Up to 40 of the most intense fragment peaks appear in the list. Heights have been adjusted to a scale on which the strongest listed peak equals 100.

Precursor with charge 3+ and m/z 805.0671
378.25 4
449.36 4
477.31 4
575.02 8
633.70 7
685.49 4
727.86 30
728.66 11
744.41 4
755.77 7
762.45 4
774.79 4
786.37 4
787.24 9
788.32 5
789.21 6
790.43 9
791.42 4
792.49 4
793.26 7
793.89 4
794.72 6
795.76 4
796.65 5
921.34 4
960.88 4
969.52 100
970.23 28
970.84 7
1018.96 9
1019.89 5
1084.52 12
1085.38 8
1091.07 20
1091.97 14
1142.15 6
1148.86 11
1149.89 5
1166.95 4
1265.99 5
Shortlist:
1. MDMVPGALEHALPFSTLEDALR	0.90
Elemental formula: C106H169N27O33S2; Monoisotopic mass: 2412.1818 Da; Mass error: -0.9 ppm; Backbone bonds with an ion: 5 of 21; Precursor neutral mass: 2412.179 Da; Order not fixed by the main ion series: M1-D2, P5-L12, P13-E18, D19-R22
Fragment matches:
378.25 → b3
477.31 → b4
575.02 → y10^2+
787.24 → a8
970.23 → b18^2+
1018.96 → y19^2+ or b19-H2O^2+
1084.52 → y20^2+
1148.86 → y10
1149.89 → y10 M+1

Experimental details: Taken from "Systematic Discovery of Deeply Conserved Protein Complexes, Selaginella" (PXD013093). Source species: Selaginella moellendorffii. Conditions of this sample: run type: fraction series; material: green tissue; extract: native protein extract, size exclusion chromatography; fraction: SEC fraction 23. Digestion: trypsin. Acquisition was done on Orbitrap Fusion Lumos. Low-resolution MS/MS; allow 0.5 m/z on fragment masses.